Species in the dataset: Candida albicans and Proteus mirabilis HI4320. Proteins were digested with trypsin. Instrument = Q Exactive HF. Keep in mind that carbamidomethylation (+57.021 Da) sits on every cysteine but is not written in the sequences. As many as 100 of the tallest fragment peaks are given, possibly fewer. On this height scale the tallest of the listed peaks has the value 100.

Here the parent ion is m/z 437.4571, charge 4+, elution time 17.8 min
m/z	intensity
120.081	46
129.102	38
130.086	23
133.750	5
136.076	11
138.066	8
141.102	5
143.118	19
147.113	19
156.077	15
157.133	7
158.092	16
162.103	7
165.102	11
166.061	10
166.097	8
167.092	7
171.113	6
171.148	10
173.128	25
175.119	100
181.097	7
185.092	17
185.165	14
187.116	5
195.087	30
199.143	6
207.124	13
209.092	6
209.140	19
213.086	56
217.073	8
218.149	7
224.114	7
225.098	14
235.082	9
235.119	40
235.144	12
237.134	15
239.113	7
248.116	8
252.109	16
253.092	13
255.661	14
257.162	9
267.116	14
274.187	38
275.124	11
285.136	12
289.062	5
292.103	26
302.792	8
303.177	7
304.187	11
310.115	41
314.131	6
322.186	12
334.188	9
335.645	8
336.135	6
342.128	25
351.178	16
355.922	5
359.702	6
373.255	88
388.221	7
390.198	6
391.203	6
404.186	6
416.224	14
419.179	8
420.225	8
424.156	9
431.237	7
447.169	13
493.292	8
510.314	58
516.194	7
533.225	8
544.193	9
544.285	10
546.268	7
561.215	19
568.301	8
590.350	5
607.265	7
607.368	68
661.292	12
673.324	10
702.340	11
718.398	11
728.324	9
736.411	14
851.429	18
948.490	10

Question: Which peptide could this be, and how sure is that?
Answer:
* HGDHNHTPDEPHVVR [secure, 99%]

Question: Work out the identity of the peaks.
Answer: 175.12 -> y1+, 373.26 -> y3+, 607.37 -> y5+, 510.31 -> y4+, 213.09 -> int(PD), 310.12 -> b3+, 235.12 -> int(PH), 274.19 -> y2+, 195.09 -> b2+, 292.10 -> b3-H2O+, 342.13 -> int(PDE), 209.14 -> int(HV-CO), 561.22 -> b5+, 851.43 -> y7+, 185.09 -> int(PD-CO), 252.11 -> int(HN), 158.09 -> y1-NH3+, 237.13 -> int(HV), 225.10 -> int(DH-CO), 267.12 -> b7+++, 255.66 -> y4++, 736.41 -> y6+, 447.17 -> b4+, 207.12 -> int(PH-CO), 253.09 -> int(DH), 304.19 -> y5++, 718.40 -> y6-H2O+, 948.49 -> y8+, 171.15 -> int(VV-CO), 257.16 -> y2-NH3+, 334.19 -> int(PHV), 424.16 -> int(GDHN), 544.19 -> b5-NH3+, 419.18 -> a4+, 533.23 -> a5+, 493.29 -> y4-NH3+, 224.11 -> int(HN-CO), 239.11 -> int(HT), 167.09 -> a2+, 199.14 -> int(VV), 359.70 -> y6-H2O++

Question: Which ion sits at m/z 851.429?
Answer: m/z 851.429 is y7+: the last 7 residues (DEPHVVR), charge 1+.